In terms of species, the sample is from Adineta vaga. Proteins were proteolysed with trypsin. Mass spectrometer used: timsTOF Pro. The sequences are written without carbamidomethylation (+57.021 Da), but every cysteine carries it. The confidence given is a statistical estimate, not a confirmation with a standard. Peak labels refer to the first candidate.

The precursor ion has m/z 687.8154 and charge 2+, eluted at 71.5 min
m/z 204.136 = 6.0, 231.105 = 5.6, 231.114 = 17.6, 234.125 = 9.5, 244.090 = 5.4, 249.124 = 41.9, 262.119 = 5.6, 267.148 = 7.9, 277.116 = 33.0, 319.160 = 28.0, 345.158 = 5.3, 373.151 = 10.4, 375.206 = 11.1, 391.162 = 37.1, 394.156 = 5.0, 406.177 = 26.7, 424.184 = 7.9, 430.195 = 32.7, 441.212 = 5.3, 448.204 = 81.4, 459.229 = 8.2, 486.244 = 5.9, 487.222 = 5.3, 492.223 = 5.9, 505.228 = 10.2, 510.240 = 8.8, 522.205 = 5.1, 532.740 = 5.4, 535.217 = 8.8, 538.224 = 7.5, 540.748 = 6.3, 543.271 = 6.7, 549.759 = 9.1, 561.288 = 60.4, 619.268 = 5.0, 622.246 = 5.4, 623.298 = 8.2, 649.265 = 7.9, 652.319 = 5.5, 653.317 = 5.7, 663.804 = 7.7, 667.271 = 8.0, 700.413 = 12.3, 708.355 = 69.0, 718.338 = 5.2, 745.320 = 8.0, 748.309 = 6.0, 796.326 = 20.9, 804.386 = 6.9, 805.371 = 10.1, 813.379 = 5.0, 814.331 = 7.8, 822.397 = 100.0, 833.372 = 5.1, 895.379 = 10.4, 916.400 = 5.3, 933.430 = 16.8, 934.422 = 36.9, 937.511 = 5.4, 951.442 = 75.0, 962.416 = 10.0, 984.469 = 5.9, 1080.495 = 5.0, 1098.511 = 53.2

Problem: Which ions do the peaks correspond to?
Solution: y7 at 822.397; y4 at 448.204; y8 at 951.442; y6 at 708.355; y5 at 561.288; y9 at 1098.511; a2 at 249.124; FEN internal at 391.162; y8-NH3 at 934.422; b2 at 277.116; y4-H2O at 430.195; y3 at 319.160; b3-H2O at 406.177; b6-H2O at 796.326; y8-H2O at 933.430; FEN-H2O internal at 373.151; FIED internal at 505.228; y7-NH3 at 805.371; NF-CO internal at 234.125; y9²⁺ at 549.759; b4-H2O at 535.217; y10²⁺ at 623.298; b5 at 667.271; b5-H2O at 649.265; b3 at 424.184; b6 at 814.331; y7-H2O at 804.386; y5-H2O at 543.271; y9-H2O²⁺ at 540.748; y2 at 204.136; NF internal at 262.119; EN internal at 244.090; y9-H2O at 1080.495

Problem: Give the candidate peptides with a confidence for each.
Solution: EFFENFIEDGK 99%

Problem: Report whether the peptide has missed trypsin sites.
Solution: Zero missed sites.